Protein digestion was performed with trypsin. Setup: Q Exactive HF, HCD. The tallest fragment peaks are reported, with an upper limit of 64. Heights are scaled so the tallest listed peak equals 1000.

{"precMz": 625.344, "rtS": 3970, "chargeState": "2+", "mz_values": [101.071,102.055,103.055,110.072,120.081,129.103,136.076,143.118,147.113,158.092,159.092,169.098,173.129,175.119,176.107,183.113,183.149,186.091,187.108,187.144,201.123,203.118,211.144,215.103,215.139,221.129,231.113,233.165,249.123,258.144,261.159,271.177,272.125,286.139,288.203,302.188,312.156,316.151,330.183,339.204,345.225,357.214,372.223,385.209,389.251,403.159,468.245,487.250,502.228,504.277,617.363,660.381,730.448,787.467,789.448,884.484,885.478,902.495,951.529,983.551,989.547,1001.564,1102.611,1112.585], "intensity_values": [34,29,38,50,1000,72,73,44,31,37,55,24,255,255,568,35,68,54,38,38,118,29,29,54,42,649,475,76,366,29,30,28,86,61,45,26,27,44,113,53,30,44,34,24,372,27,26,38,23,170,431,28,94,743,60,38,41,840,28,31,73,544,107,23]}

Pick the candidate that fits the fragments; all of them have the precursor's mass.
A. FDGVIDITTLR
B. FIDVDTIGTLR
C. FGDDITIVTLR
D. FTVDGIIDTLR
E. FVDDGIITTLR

Select D (FTVDGIIDTLR). Number of matched b and y ions: 4 for A, 5 for B, 4 for C, 11 for D and 4 for E.

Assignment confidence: 99%
Peak labels:
120.08	immonium F
902.50	y8
787.47	y7
221.13	a2
1001.56	y9
231.11	b2-18
617.36	y5
389.25	y3
249.12	b2
175.12	y1
173.13	internal-TV-28
504.28	y4
201.12	internal-TV
330.18	b3-18
1102.61	y10
730.45	y6
272.13	internal-VDG
286.14	internal-DGI
215.10	internal-VD
288.20	y2
357.21	y6-17^2+
316.15	internal-TVD
215.14	internal-TL
487.25	y4-17
884.48	y8-18
187.11	internal-VD-28
187.14	internal-TL-28
158.09	y1-17
183.11	internal-TV-18
372.22	y3-17
983.55	y9-18
271.18	y2-17
385.21	internal-VDGI
502.23	b5-18